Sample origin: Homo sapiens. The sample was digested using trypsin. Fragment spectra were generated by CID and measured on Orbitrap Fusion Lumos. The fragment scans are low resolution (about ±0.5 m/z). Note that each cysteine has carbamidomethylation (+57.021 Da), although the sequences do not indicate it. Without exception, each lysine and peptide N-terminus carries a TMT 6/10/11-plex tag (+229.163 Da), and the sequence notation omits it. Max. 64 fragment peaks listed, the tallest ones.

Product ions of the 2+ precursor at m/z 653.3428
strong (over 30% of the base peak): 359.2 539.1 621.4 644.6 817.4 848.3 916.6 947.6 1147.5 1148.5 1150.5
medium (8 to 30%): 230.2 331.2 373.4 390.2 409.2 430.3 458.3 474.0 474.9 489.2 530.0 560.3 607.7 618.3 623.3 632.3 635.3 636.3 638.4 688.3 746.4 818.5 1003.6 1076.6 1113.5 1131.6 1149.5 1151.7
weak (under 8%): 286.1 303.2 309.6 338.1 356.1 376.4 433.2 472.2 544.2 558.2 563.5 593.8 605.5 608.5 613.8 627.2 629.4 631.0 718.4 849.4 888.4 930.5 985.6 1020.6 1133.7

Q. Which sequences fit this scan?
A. EVCQAVSQR, secure

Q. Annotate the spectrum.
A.
| m/z | ion |
|---|---|
| 286.1 | y(2)-NH3 |
| 303.2 | y(2) |
| 331.2 | a(1) |
| 359.2 | b(1) |
| 390.2 | y(3) |
| 430.3 | a(2) |
| 458.3 | b(2) |
| 472.2 | y(4)-NH3 |
| 489.2 | y(4) |
| 560.3 | y(5) |
| 618.3 | b(3) |
| 644.6 | parent-H2O 2+ |
| 688.3 | y(6) |
| 718.4 | a(4) |
| 746.4 | b(4) |
| 817.4 | b(5) |
| 818.5 | b(5) M+1 |
| 848.3 | y(7) |
| 849.4 | y(7) M+1 |
| 888.4 | a(6) |
| 916.6 | b(6) |
| 930.5 | y(8)-NH3 |
| 947.6 | y(8) |
| 985.6 | b(7)-H2O |
| 1003.6 | b(7) |
| 1113.5 | b(8)-H2O |
| 1131.6 | b(8) |

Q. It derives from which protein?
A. Hexokinase-3 (HK3, P52790), residues 827 to 835.

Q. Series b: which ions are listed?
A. b1, b2, b3, b4, b5, b6, b7 and b8.

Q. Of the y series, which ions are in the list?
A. y2, y3, y4, y5, y6, y7 and y8.

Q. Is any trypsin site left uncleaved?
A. No missed cleavages.